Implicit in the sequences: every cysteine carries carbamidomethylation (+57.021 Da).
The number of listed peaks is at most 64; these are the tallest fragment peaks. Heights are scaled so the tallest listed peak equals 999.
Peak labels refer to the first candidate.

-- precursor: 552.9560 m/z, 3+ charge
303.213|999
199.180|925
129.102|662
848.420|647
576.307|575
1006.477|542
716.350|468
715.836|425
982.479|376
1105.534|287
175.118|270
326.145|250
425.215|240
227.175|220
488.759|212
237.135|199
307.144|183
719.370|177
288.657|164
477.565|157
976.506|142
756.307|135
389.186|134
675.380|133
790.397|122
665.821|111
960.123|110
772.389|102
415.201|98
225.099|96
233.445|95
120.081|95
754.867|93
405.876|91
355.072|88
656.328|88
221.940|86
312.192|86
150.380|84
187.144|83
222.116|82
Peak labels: 175.118 (y1 +R), 303.213 (y2 +K), 576.307 (y5 +SAD), 288.657 (y5++), 675.380 (y6 +V), 790.397 (y7 +D), 1006.477 (y9 +SE), 1105.534 (y10 +V), 715.836 (y13++ +TSH), 477.565 (y13+++), 772.389 (y14++ +I), 227.175 (b2 +LI), 982.479 (b9), 199.180 (a2), 225.099 (SH internal), 237.135 (HV internal), 326.145 (TSH internal), 425.215 (TSHV internal)
Match: LITSHVSEDVSADKR
Reliability: 99%
Formula: C69H117N21O26
Precursor error: -1.0 ppm
Matched intensity: 60%
From protein: Geranyltranstransferase (BATR1942_10450, A0ABN3ZFK4)
Protein positions: 125-139
Precursor neutral mass: 1655.846 Da

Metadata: The sample analysed here came from Bacillus atrophaeus ATCC 9372. Conditions of this sample: strain: ATCC 9372; material: spores; extract: SDS-PAGE single band, trypsin digest. Digestion was done with trypsin. Instrument of acquisition: Q Exactive HF.